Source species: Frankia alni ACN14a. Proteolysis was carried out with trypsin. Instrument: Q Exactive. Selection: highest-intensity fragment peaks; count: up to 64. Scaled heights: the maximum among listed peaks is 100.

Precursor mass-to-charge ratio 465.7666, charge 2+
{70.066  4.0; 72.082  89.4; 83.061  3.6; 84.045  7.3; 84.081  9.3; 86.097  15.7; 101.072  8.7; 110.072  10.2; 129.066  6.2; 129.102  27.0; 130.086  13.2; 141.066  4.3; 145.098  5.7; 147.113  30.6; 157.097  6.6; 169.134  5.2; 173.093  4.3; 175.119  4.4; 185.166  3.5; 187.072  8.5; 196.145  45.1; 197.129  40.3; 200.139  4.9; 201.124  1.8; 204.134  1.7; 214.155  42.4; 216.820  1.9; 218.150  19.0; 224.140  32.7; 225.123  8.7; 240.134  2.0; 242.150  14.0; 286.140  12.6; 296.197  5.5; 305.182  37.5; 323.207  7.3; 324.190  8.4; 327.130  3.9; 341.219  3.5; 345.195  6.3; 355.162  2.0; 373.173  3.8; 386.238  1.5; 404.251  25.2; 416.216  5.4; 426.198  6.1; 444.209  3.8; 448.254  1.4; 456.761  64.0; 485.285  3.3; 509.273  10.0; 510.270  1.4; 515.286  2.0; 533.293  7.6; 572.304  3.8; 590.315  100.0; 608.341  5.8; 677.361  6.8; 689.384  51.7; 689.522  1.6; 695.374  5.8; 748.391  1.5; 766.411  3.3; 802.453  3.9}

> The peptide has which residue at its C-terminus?
Lysine, written K.

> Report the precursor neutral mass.
929.519 Da, obtained as 2 × (m/z − 1.00728).

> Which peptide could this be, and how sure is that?
QLVGEVSAK (confident)

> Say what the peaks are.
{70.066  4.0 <?>; 72.082  89.4 <V immonium>; 83.061  3.6 <?>; 84.045  7.3 <E-H2O immonium>; 84.081  9.3 <K-NH3 immonium>; 86.097  15.7 <L/I immonium>; 101.072  8.7 <a1>; 110.072  10.2 <?>; 129.066  6.2 <?>; 129.102  27.0 <y1-H2O>; 130.086  13.2 <y1-NH3>; 141.066  4.3 <?>; 145.098  5.7 <?>; 147.113  30.6 <y1>; 157.097  6.6 <VG internal>; 169.134  5.2 <?>; 173.093  4.3 <?>; 175.119  4.4 <?>; 185.166  3.5 <?>; 187.072  8.5 <GE internal>; 196.145  45.1 <?>; 197.129  40.3 <?>; 200.139  4.9 <y2-H2O>; 201.124  1.8 <y2-NH3>; 204.134  1.7 <?>; 214.155  42.4 <a2>; 216.820  1.9 <?>; 218.150  19.0 <y2>; 224.140  32.7 <b2-H2O>; 225.123  8.7 <b2-NH3>; 240.134  2.0 <?>; 242.150  14.0 <b2>; 286.140  12.6 <VGE internal>; 296.197  5.5 <?>; 305.182  37.5 <y3>; 323.207  7.3 <b3-H2O>; 324.190  8.4 <b3-NH3>; 327.130  3.9 <?>; 341.219  3.5 <b3>; 345.195  6.3 <y7++>; 355.162  2.0 <?>; 373.173  3.8 <GEVS internal>; 386.238  1.5 <y4-H2O>; 404.251  25.2 <y4>; 416.216  5.4 <?>; 426.198  6.1 <?>; 444.209  3.8 <?>; 448.254  1.4 <?>; 456.761  64.0 <precursor-H2O++>; 485.285  3.3 <?>; 509.273  10.0 <b5-H2O>; 510.270  1.4 <?>; 515.286  2.0 <y5-H2O>; 533.293  7.6 <y5>; 572.304  3.8 <y6-H2O>; 590.315  100.0 <y6>; 608.341  5.8 <b6-H2O>; 677.361  6.8 <?>; 689.384  51.7 <y7>; 689.522  1.6 <?>; 695.374  5.8 <b7-H2O>; 748.391  1.5 <?>; 766.411  3.3 <b8-H2O>; 802.453  3.9 <?>}